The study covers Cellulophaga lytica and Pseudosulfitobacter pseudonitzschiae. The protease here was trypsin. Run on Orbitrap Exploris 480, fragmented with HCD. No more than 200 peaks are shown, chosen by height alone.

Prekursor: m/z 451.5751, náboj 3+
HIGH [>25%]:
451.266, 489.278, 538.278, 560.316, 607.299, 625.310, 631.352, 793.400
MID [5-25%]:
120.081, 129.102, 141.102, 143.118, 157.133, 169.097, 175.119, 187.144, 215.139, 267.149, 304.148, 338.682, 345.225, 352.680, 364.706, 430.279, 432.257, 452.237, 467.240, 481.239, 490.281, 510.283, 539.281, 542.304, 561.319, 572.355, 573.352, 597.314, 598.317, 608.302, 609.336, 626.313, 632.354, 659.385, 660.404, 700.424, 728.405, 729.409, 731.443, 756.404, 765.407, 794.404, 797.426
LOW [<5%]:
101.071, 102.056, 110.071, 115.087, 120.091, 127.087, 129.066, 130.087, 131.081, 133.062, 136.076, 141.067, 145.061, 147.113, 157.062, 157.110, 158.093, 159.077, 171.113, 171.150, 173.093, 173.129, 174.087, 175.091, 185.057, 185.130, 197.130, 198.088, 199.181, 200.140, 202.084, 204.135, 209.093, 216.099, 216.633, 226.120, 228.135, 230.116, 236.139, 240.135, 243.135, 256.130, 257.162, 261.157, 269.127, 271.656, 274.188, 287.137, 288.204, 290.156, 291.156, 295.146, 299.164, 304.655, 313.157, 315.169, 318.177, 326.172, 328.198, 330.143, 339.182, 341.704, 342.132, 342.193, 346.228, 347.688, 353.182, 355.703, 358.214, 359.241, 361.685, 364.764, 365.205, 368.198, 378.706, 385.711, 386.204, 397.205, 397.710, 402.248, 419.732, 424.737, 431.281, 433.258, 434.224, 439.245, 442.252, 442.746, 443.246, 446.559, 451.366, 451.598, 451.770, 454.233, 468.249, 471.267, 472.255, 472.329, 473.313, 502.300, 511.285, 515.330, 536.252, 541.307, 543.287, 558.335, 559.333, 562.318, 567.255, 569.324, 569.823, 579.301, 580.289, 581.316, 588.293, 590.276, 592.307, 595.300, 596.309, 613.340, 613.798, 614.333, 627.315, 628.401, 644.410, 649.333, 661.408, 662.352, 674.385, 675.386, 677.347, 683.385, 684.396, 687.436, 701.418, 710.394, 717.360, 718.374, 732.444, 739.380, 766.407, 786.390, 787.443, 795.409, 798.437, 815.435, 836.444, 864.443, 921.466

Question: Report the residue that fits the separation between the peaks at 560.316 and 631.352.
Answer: The distance between the peaks is 71.036, which fits the residue mass of alanine (A), 71.037.

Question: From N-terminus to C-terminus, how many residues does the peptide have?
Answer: 13 residues long.

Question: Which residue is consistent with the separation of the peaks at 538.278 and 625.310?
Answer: They sit 87.032 apart, and that matches serine (S) (residue mass 87.032).

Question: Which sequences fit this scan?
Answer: {"RFYASPAAGSAVR": 0.99}

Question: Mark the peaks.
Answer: 101.071 [internal-AG-CO]; 120.081 [immonium F]; 129.066 [internal-AG]; 131.081 [internal-AS-CO]; 136.076 [immonium Y]; 141.067 [internal-AS-H2O]; 141.102 [internal-PA-CO]; 143.118 [internal-AV-CO]; 145.061 [internal-GS]; 157.110 [y1-H2O]; 158.093 [y1-NH3]; 159.077 [internal-AS]; 169.097 [internal-PA]; 171.113 [internal-AV]; 175.119 [y1]; 198.088 [internal-AGS-H2O]; 216.099 [internal-AGS]; 216.633 [y4²⁺]; 236.139 [y5-H2O²⁺]; 240.135 [internal-PAA]; 256.130 [internal-ASP]; 257.162 [y2-NH3]; 271.656 [y6-H2O²⁺]; 274.188 [y2]; 287.137 [internal-AAGS]; 313.157 [b5²⁺]; 315.169 [internal-GSAV]; 328.198 [y3-NH3]; 345.225 [y3]; 346.228 [y3+i]; 352.680 [b6-H2O²⁺]; 353.182 [b6-H2O²⁺+i]; 355.703 [y8-H2O²⁺]; 361.685 [b6²⁺]; 364.706 [y8²⁺]; 365.205 [y8²⁺+i]; 397.205 [b7²⁺]; 397.710 [b7²⁺+i]; 432.257 [y4]; 433.258 [y4+i]; 439.245 [a3]; 467.240 [b3]; 471.267 [y5-H2O]; 472.255 [y5-NH3]; 489.278 [y5]; 490.281 [y5+i]; 510.283 [a4]; 511.285 [a4+i]; 538.278 [b4]; 539.281 [b4+i]; 542.304 [y6-H2O]; 543.287 [y6-NH3]; 560.316 [y6]; 561.319 [y6+i]; 562.318 [y6+2i]; 597.314 [a5]; 598.317 [a5+i]; 607.299 [b5-H2O]; 608.302 [b5-H2O+i]; 613.340 [y7-H2O]; 614.333 [y7-NH3]; 625.310 [b5]; 626.313 [b5+i]; 627.315 [b5+2i]; 631.352 [y7]; 632.354 [y7+i]; 710.394 [y8-H2O]; 728.405 [y8]; 729.409 [y8+i]; 765.407 [a7]; 766.407 [a7+i]; 793.400 [b7]; 794.404 [b7+i]; 795.409 [b7+2i]; 797.426 [y9-H2O]; 815.435 [y9]; 836.444 [a8]; 864.443 [b8]; 921.466 [b9]
Likely co-fragmented peptide: FFKYNGK, charge 2, m/z 452.24; its peaks: 147.113 [y1]; 204.135 [y2]; 295.146 [b2]; 318.177 [y3]; 481.239 [y4]; 609.336 [y5]; 756.404 [y6]